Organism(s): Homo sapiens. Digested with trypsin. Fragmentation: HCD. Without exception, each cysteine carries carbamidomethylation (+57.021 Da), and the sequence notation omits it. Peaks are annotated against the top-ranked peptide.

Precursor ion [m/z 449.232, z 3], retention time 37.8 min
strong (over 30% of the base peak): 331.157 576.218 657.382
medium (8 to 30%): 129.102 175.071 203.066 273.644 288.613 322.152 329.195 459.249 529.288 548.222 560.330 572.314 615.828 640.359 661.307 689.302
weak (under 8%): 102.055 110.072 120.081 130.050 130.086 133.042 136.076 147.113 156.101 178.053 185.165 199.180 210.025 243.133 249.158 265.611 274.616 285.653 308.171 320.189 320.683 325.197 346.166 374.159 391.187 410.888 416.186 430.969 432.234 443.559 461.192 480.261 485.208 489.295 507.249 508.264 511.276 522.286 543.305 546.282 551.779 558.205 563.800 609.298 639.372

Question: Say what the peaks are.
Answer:
y1 147.113
y3 489.295
y4 560.330
y5 657.382
y5++ 329.195
y9++ 572.314
y10++ 615.828
y10+++ 410.888
b2 203.066
b4 416.186
b5 576.218
b5++ 288.613
b6 689.302
b9++ 507.249
y1-H2O 129.102
y1-NH3 130.086
y4-NH3 543.305
y5-NH3 640.359
y5-NH3++ 320.683
y9-NH3++ 563.800
b5-H2O 558.205
a2 175.071
a5 548.222
a6 661.307
precursor-NH3+++ 443.559
int(PAR) 325.197
int(GRC) 374.159
int(SGRC) 461.192
int(PARW) 511.276
C(cam) immonium 133.042

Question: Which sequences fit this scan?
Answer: DSGRCIPARWK, 99%